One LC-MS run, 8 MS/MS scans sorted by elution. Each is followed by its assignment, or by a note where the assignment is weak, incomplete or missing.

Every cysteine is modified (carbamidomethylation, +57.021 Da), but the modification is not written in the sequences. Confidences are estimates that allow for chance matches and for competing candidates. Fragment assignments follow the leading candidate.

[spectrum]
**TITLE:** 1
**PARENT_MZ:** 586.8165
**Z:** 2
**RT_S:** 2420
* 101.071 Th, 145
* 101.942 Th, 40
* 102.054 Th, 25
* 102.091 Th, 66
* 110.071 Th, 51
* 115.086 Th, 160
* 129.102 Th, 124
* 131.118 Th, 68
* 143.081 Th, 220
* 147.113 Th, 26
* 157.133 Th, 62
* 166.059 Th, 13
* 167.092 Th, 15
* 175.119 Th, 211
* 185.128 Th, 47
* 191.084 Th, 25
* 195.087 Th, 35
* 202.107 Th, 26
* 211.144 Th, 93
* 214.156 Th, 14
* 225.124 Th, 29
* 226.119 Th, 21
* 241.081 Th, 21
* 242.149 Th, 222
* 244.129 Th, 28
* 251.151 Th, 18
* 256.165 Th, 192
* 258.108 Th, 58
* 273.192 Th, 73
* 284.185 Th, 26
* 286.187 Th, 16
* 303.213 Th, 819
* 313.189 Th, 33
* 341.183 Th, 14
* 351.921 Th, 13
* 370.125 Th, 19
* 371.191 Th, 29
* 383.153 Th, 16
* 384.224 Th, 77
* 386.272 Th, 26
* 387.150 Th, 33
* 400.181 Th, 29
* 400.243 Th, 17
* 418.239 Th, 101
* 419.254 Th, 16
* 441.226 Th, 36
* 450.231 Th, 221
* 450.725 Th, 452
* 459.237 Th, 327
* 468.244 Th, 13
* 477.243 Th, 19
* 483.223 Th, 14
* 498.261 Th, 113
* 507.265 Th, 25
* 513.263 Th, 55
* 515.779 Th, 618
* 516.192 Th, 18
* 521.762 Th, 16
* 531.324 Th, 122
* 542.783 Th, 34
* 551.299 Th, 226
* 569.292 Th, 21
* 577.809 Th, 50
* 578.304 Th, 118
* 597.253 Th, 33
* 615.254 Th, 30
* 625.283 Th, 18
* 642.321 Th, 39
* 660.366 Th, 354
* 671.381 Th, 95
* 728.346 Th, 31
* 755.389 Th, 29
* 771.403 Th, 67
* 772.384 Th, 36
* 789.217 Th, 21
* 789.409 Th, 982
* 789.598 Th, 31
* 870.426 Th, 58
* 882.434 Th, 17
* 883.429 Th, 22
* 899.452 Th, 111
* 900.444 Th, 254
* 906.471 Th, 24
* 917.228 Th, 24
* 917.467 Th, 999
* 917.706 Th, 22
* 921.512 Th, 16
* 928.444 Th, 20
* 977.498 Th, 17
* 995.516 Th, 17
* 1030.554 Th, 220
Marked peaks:
101.07,immonium Q
102.05,immonium E
115.09,a2
143.08,b2
157.13,internal-AI-CO
175.12,y1
185.13,internal-AI
214.16,internal-IQ-CO
242.15,internal-IQ
244.13,internal-DK
256.17,b3
258.11,internal-QE
286.19,y2-NH3
303.21,y2
313.19,internal-AIQ
371.19,internal-IQE
384.22,b4
387.15,internal-QEE
418.24,y3
450.23,y7-H2O^2
450.73,y7-NH3^2
459.24,y7^2
507.27,y8-NH3^2
513.26,b5
515.78,y8^2
531.32,y4
542.78,y9-NH3^2
551.30,y9^2
577.81,prec-H2O^2
578.30,prec-NH3^2
625.28,b6-NH3
660.37,y5
755.39,b7
771.40,y6-H2O
772.38,y6-NH3
789.41,y6
870.43,b8
899.45,y7-H2O
900.44,y7-NH3
917.47,y7
1030.55,y8
Peptide: AAIQEELDKR
Confidence: firm, 99%
Precursor mass error: -1.1 ppm | Bond coverage: 9 of 9 | Measured neutral mass: 1171.618 Da

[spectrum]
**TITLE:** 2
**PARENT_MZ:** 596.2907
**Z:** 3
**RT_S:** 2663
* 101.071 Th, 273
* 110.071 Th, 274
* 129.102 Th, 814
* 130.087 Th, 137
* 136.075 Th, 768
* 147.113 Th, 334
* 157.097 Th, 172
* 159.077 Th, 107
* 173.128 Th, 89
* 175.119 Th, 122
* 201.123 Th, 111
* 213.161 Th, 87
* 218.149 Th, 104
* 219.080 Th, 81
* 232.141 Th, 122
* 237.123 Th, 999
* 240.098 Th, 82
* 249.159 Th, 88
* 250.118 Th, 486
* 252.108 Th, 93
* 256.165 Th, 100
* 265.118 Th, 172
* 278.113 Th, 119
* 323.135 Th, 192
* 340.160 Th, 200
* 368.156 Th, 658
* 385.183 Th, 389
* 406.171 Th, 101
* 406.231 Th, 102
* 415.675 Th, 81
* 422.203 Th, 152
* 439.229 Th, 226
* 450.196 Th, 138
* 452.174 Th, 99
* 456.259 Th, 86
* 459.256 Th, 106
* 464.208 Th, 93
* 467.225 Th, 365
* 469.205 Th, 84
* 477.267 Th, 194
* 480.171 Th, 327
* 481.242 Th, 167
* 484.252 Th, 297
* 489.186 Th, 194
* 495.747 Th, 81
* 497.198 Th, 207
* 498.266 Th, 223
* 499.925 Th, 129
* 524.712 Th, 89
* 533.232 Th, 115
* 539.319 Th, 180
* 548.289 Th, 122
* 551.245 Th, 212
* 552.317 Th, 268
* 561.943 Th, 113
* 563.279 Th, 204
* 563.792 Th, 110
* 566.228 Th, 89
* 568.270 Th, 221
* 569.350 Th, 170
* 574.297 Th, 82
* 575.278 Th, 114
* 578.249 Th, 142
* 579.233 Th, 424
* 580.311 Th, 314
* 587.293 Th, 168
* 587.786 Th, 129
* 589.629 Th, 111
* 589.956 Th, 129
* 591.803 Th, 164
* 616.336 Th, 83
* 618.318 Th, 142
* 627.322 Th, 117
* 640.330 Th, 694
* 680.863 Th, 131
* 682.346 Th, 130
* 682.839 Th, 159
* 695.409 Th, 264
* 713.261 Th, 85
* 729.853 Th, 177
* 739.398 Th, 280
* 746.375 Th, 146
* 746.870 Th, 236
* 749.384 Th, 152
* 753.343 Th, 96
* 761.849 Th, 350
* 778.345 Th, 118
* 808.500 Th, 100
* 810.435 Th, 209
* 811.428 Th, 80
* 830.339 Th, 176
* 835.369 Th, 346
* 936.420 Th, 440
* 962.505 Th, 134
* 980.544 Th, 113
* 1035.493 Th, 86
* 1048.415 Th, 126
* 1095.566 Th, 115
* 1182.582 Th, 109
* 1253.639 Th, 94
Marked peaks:
101.07,immonium Q
129.10,y1-H2O
130.09,y1-NH3
136.08,immonium Y
147.11,y1
250.12,a2
278.11,b2
406.17,b3
539.32,y4
548.29,y10^2
591.80,y11^2
618.32,y12-H2O^2
627.32,y12^2
682.35,y13-H2O^2
682.84,y13-NH3^2
695.41,y6
746.38,y14-H2O^2
746.87,y14-NH3^2
808.50,y7
980.54,y9
1095.57,y10
1253.64,y12
Peptide: NYQQASDGDLGVTYKK
Confidence: firm, 99%
Precursor mass error: -1.7 ppm | Bond coverage: 10 of 15 | Measured neutral mass: 1785.850 Da
Probable second peptide in the scan: TYGGHGEQM[Oxidation]AVYASTAK (3+, m/z 596.27): y2 218.15, b2 265.12, y4 406.23, y5 477.27, y6 640.33, y7 739.40, y8 810.44, b8 830.34, b10 1048.42

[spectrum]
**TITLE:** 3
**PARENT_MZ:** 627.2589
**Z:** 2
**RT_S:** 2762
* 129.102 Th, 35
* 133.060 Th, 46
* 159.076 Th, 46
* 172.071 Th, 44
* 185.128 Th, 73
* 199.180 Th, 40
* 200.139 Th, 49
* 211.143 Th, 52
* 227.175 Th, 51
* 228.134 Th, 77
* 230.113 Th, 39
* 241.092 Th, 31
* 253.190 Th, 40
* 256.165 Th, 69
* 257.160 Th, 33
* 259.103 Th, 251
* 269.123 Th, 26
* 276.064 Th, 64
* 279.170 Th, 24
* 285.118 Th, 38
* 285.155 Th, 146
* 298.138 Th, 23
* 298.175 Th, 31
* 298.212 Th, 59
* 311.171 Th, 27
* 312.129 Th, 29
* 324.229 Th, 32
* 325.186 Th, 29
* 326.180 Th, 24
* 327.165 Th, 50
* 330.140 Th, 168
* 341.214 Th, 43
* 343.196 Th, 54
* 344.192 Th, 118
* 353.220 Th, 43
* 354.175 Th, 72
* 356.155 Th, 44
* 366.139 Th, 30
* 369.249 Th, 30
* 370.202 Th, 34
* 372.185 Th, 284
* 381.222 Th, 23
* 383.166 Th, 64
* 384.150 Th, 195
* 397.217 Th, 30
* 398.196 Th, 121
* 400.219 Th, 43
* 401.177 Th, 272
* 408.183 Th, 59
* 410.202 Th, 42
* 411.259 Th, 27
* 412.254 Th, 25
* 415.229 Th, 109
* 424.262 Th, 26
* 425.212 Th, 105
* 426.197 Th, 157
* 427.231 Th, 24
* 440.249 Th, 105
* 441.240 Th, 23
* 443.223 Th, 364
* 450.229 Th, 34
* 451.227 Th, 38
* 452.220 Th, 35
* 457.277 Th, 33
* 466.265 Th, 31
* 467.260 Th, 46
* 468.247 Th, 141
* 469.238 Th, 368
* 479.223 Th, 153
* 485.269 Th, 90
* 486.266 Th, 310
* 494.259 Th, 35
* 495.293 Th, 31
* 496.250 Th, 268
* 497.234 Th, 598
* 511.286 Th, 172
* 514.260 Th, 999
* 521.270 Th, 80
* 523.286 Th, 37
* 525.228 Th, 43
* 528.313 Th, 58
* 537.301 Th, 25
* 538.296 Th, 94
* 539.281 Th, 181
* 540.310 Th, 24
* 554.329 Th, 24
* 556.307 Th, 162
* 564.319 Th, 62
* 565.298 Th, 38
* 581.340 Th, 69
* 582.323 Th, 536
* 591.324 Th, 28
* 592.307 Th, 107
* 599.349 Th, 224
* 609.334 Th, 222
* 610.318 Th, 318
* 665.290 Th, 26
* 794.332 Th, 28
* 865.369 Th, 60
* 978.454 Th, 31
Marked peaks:
129.10,y1-H2O
276.06,b2
665.29,y6
794.33,y7
865.37,y8
978.45,y9
Peptide: DCLAETGMDNK
Confidence: good, 90%
Precursor mass error: -2.5 ppm | Bond coverage: 4 of 10 | Measured neutral mass: 1252.503 Da

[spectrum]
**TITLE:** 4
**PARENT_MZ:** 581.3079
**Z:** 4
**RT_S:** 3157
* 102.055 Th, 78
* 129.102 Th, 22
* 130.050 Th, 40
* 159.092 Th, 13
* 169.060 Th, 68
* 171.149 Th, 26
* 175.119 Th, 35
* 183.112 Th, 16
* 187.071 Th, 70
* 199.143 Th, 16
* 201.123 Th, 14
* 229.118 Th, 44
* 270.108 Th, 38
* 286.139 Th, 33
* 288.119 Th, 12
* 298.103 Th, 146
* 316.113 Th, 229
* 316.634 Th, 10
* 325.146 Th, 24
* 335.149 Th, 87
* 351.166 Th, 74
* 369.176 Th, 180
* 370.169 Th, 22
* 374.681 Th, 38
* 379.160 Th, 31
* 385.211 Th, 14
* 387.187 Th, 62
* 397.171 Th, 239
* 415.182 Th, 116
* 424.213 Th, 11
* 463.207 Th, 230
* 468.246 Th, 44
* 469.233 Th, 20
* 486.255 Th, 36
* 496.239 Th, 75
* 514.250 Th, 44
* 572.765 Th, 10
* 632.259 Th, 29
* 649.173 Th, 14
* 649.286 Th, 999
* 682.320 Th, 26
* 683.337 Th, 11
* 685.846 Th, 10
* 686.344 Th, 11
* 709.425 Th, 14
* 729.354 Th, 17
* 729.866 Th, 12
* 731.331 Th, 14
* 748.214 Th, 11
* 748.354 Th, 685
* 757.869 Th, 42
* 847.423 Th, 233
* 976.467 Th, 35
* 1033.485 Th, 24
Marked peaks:
175.12,y1
685.85,y13^2
686.34,y13^2+i
709.43,b7
729.35,y14^2
757.87,y15^2
Peptide: VKPDVVAVGSGSDVIRPDGNQGR
Confidence: tentative, 60%
Measured neutral mass: 2321.202 Da
Probable second peptide in the scan: EGEVVWQCR (2+, m/z 581.77): b2 187.07, b3 316.11, y2 335.15, b4 415.18, y3 463.21, b5 514.25, y4 649.29, y5 748.35, y6 847.42, y7 976.47, y8 1033.49

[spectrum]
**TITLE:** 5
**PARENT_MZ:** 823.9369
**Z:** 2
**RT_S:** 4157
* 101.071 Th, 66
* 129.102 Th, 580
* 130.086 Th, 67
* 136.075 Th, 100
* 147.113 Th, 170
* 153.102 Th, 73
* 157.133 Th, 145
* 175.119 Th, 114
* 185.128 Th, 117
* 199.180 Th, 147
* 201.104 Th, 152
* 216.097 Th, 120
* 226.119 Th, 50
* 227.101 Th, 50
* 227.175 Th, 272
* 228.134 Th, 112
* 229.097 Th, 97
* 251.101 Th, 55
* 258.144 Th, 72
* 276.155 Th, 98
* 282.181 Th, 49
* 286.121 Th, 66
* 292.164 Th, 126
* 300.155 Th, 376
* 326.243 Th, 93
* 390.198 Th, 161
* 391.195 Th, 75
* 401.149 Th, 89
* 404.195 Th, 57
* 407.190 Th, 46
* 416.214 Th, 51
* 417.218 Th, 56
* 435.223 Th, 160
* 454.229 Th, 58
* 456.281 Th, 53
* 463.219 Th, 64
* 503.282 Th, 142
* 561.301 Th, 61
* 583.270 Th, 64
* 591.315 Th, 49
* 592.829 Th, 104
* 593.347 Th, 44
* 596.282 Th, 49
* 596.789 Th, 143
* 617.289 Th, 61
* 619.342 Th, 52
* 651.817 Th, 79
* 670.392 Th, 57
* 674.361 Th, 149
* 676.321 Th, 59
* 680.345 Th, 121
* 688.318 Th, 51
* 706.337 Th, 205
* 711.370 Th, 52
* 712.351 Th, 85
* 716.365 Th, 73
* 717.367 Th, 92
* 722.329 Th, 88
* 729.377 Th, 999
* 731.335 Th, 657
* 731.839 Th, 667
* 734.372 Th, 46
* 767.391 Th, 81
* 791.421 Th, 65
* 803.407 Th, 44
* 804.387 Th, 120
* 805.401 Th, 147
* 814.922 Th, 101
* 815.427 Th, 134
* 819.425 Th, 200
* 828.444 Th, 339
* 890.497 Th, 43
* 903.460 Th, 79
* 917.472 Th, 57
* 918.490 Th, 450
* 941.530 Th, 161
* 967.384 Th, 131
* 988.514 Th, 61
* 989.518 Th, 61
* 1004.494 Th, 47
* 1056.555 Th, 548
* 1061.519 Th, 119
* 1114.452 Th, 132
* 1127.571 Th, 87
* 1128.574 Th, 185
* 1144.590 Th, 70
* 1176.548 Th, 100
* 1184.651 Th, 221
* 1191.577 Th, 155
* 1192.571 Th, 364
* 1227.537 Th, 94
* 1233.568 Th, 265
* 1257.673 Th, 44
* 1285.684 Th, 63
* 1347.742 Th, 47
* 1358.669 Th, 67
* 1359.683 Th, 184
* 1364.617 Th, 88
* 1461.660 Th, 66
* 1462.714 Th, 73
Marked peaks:
129.10,y1-H2O
130.09,y1-NH3
136.08,immonium Y
147.11,y1
157.13,a2
185.13,b2
227.10,internal-PE
228.13,internal-LN
258.14,y2-H2O
276.16,y2
292.16,internal-YK
300.16,b3
390.20,y3
407.19,internal-DYK
435.22,a4
454.23,internal-PELN
456.28,internal-KDIV
463.22,b4
503.28,y4
583.27,internal-PELNE
591.32,b5
592.83,y10^2
674.36,y11^2
706.34,b6
711.37,y6-H2O
712.35,y6-NH3
729.38,y6
767.39,y13^2
814.92,prec-H2O^2
815.43,prec-NH3^2
819.43,b7
828.44,y7
890.50,a8
918.49,b8
941.53,y8
1056.56,y9
1144.59,b10
1184.65,y10
1257.67,b11
Peptide: LADYKDIVPELNEK
Confidence: firm, 99%
Precursor mass error: +1.8 ppm | Bond coverage: 12 of 13 | Measured neutral mass: 1645.859 Da

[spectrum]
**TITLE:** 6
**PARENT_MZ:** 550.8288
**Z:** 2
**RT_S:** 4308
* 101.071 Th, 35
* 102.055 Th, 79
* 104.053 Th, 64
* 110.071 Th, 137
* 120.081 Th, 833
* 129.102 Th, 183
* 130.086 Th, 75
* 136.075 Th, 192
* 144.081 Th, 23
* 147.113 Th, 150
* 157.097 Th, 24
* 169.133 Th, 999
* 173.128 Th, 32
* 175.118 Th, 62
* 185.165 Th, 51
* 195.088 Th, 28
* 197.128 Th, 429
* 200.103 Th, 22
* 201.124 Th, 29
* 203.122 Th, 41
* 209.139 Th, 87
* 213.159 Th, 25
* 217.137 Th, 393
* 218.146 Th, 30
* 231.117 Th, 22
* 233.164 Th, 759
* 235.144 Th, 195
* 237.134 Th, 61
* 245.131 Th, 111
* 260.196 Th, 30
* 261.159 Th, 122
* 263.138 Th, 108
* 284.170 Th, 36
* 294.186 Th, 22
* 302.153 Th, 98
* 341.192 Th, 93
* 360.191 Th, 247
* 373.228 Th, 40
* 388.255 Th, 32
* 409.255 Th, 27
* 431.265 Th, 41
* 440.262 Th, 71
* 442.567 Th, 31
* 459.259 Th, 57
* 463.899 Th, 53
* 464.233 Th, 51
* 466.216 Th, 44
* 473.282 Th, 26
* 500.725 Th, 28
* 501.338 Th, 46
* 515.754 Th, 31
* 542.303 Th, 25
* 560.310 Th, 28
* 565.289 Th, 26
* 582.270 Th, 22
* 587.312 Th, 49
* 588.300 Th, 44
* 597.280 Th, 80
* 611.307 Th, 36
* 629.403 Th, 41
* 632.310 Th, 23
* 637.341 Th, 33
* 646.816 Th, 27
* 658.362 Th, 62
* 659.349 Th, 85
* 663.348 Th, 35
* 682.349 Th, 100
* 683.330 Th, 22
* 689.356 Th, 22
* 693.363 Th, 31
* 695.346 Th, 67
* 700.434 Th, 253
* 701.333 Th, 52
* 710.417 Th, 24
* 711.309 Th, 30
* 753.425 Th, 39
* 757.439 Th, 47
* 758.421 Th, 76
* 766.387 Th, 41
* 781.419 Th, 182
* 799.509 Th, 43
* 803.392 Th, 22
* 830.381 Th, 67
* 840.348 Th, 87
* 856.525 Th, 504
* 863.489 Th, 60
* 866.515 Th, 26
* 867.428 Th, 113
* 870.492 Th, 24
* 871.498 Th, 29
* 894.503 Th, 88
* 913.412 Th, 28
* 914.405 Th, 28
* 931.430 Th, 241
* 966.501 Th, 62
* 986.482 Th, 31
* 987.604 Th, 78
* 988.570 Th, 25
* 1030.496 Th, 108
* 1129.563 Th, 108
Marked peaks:
101.07,immonium Q
104.05,immonium M
129.10,y1-H2O
130.09,y1-NH3
147.11,y1
217.14,a2
245.13,b2
260.20,y2
302.15,b3
388.26,y3
501.34,y4
629.40,y5
700.43,y6
799.51,y7
856.53,y8
Peptide: LMGVAQLQLK
Confidence: firm, 99%
Precursor mass error: +0.6 ppm | Bond coverage: 8 of 9 | Measured neutral mass: 1099.643 Da
Probable second peptide in the scan: FIPVYVTENM[Oxidation]VGHK (3+, m/z 550.62): b2 261.16, y2 284.17, y3 341.19, y4 440.26, y7 830.38, y8 931.43, y9 1030.50

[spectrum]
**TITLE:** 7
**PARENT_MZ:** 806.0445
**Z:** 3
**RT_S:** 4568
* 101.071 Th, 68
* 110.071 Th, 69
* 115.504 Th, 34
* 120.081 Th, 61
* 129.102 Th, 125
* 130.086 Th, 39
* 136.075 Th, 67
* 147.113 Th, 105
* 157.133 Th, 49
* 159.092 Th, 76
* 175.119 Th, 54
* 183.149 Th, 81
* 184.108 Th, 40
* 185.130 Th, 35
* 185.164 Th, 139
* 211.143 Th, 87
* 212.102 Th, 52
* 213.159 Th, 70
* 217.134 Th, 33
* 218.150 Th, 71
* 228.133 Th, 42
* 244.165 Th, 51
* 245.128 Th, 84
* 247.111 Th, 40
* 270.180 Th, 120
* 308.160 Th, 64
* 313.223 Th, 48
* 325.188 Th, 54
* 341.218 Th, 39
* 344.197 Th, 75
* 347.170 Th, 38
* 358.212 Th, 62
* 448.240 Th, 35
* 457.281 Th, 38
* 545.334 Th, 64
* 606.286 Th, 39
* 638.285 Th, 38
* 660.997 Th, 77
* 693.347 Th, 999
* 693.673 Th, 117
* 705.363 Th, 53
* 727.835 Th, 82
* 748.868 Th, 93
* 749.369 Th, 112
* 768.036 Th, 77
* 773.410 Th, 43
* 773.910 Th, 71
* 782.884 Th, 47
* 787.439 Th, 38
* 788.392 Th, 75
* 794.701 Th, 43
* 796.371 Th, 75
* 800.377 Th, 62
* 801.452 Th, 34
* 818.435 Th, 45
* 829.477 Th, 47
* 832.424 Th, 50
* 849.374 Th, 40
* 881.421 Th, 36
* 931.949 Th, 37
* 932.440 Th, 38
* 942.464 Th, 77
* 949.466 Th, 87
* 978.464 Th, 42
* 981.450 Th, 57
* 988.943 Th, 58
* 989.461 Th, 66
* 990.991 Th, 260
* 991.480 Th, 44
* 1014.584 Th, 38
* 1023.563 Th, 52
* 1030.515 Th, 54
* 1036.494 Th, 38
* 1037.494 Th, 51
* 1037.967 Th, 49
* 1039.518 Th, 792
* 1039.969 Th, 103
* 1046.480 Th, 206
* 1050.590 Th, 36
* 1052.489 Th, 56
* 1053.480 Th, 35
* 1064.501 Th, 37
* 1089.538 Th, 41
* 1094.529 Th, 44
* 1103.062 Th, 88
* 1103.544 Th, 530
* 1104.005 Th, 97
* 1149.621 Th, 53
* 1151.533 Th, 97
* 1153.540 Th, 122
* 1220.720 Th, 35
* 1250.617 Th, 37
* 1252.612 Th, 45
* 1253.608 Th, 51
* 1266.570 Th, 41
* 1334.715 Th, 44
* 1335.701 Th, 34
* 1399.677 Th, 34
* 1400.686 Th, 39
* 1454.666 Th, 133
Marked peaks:
101.07,immonium Q
110.07,immonium H
129.10,y1-H2O
130.09,y1-NH3
136.08,immonium Y
147.11,y1
184.11,a2
212.10,b2
218.15,y2
308.16,b3-NH3
325.19,b3
606.29,y5
638.29,b6-NH3
705.36,y6
727.84,y12^2
768.04,y20^3
796.37,y13^2
800.38,prec-NH3^3
818.44,y7
881.42,y15^2
931.95,y16^2
978.46,y8
1037.97,y18-NH3^2
1046.48,y18^2
1151.53,y20^2
1454.67,y12
Peptide: NPLDNTAVHPESYCIVEQMAK
Confidence: firm, 99%
Precursor mass error: -3.4 ppm | Bond coverage: 13 of 20 | Measured neutral mass: 2415.112 Da

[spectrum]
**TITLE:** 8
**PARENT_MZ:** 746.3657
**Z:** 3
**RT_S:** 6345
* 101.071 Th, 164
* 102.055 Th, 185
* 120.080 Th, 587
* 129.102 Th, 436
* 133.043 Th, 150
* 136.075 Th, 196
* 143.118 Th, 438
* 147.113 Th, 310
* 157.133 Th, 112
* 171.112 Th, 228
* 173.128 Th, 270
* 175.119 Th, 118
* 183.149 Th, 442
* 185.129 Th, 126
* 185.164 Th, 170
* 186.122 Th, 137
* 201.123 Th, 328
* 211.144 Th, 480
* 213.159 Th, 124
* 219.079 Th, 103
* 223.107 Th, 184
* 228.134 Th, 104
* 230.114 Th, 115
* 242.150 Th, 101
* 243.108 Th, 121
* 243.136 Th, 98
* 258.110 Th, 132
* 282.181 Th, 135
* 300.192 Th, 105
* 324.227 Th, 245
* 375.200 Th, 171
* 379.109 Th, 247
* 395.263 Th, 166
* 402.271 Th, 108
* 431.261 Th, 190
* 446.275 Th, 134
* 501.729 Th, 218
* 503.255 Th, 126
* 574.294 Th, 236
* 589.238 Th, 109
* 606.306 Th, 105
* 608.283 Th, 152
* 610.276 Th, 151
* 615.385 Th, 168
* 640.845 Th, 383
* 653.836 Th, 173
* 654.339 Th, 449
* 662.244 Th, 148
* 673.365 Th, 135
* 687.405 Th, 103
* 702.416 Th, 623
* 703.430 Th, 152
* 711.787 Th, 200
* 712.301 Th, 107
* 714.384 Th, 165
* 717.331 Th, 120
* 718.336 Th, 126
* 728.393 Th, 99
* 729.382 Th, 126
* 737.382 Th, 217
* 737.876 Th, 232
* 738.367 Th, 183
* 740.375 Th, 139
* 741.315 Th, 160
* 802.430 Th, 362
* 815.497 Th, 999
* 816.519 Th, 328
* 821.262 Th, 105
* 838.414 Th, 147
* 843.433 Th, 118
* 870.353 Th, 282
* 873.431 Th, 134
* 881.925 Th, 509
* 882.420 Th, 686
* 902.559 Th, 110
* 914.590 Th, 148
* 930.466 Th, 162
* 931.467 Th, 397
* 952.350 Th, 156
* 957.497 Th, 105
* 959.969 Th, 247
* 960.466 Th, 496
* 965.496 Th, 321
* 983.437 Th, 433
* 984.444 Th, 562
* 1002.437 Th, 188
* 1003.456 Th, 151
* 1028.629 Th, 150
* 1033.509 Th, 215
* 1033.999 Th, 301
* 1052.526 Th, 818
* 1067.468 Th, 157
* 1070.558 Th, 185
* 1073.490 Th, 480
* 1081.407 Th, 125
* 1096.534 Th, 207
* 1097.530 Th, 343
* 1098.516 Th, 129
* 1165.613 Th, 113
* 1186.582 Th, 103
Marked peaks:
101.07,immonium Q
102.06,immonium E
129.10,y1-H2O
133.04,immonium C(cam)
147.11,y1
219.08,b2
379.11,b3
431.26,y4
615.39,y6
702.42,y7
815.50,y8
821.26,b7-H2O
952.35,b8
1028.63,y10
1081.41,b9
Peptide: M[Oxidation]ACPDM[Oxidation]TLEQNVLSALGQVK
Confidence: good, 90%
Precursor mass error: +9.6 ppm | Bond coverage: 10 of 19 | Measured neutral mass: 2236.075 Da
Probable second peptide in the scan: MKAEEQVADAISYDDAVAALK (3+, m/z 746.70): y4 402.27, y7 687.41, y8 802.43, y9 965.50, y10 1052.53, b10 1073.49, y11 1165.61, b11 1186.58

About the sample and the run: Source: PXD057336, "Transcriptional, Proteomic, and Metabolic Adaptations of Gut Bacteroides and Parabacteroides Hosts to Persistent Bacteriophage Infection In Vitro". Proteolysis was carried out with trypsin. Measured on Orbitrap Exploris 480 (HCD).